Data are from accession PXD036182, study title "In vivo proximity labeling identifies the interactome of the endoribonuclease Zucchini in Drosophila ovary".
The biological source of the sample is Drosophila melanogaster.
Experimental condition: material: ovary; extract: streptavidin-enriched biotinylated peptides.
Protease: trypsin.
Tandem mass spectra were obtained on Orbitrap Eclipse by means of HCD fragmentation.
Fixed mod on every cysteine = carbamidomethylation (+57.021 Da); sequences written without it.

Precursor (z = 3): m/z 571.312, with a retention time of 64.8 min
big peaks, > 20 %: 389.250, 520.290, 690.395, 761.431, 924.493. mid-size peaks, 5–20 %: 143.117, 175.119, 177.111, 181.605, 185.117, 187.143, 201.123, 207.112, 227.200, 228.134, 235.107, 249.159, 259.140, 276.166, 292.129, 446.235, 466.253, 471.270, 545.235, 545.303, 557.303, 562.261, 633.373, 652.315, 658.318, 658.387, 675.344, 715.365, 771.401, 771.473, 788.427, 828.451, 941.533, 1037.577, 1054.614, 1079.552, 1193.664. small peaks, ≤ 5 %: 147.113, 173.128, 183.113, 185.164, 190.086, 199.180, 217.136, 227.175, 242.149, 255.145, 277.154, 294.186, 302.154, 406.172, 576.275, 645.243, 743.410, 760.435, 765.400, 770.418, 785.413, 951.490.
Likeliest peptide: INYQGVLYAGLMLTR - almost certain, 99%
PTMs: none | Molecular formula: C78H126N20O21S | Matched intensity: 66% | Bond coverage: 12 of 14 | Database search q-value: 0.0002 | Measured neutral mass: 1710.914 Da | Order not fixed by the main ion series: I1-N2, Y3-Q4
Assignments: y1 at 175.119, YA-CO internal at 207.112, b2 at 228.134, YA internal at 235.107, AGL internal at 242.149, LY-CO internal at 249.159, y2-NH3 at 259.140, y2 at 276.166, LY internal at 277.154, YQ internal at 292.129, GLM internal at 302.154, y3 at 389.250, NYQ internal at 406.172, y4 at 520.290, b5 at 576.275, y5 at 633.373, b6-NH3 at 658.318, b6 at 675.344, y6 at 690.395, a7 at 760.435, y7 at 761.431, b7-H2O at 770.418, b7-NH3 at 771.401, b7 at 788.427, y8 at 924.493, b8 at 951.490, y9 at 1037.577, b10 at 1079.552, y11 at 1193.664
Likely co-fragmented peptide: FWRPQILLLVSSPR, charge 3, m/z 571.34; its peaks: y4 at 446.235, y5 at 545.303, y6 at 658.387, b5 at 715.365, y7 at 771.473, b6 at 828.451, b7 at 941.533, b8 at 1054.614